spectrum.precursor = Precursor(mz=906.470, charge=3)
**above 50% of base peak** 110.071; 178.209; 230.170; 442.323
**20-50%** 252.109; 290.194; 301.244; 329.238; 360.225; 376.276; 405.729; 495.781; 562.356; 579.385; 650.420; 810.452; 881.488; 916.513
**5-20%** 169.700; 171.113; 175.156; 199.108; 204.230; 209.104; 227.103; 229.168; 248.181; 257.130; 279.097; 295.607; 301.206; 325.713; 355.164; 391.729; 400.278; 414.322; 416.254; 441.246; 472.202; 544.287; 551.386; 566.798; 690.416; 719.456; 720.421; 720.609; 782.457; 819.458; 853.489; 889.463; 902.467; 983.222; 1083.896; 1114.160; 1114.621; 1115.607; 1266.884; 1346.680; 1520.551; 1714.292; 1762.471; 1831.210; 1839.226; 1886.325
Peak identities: 110.071 (immonium H); 171.113 (internal PT-CO); 199.108 (internal PT); 209.104 (internal HA); 227.103 (internal PE); 230.170 (whole tag); 252.109 (internal HN); 290.194 (b3++); 301.244 (a1); 325.713 (b4++); 329.238 (b1); 355.164 (internal PEQ); 376.276 (y1); 405.729 (b5++); 441.246 (b6++); 442.323 (b2); 472.202 (internal PTGTD); 551.386 (a3); 562.356 (y2); 566.798 (b8++); 579.385 (b3); 650.420 (b4); 690.416 (y3); 782.457 (a5); 810.452 (b5); 819.458 (y4); 853.489 (a6); 881.488 (b6); 916.513 (y5); 1114.621 (y7)
Peptide matches:
* (+229.16)-VLHAC(+57.02)AHNPTGTDPTPEQWK(+229.16) (99%)
Modified residues: a TMT 6/10/11-plex tag on the N-terminus, carbamidomethylation on C5 and a TMT 6/10/11-plex tag on K20
Formula: C114[13C]8H187N31[15N]2O35S
Theoretical neutral mass: 2716.3797 Da
Explained intensity: 68%
Backbone bonds with an ion: 13 of 19
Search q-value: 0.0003
Organism: Mus musculus
Peptide ends: one end was not made by the enzyme
Order taken from the database: H7-N8, P9-D13, P14-T15

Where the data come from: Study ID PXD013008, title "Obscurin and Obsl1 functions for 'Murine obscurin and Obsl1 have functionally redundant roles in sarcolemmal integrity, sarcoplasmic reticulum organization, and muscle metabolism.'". Material from Mus musculus was analysed. For digestion, trypsin was used. Mass spectrometer LTQ Orbitrap Elite, fragmentation HCD.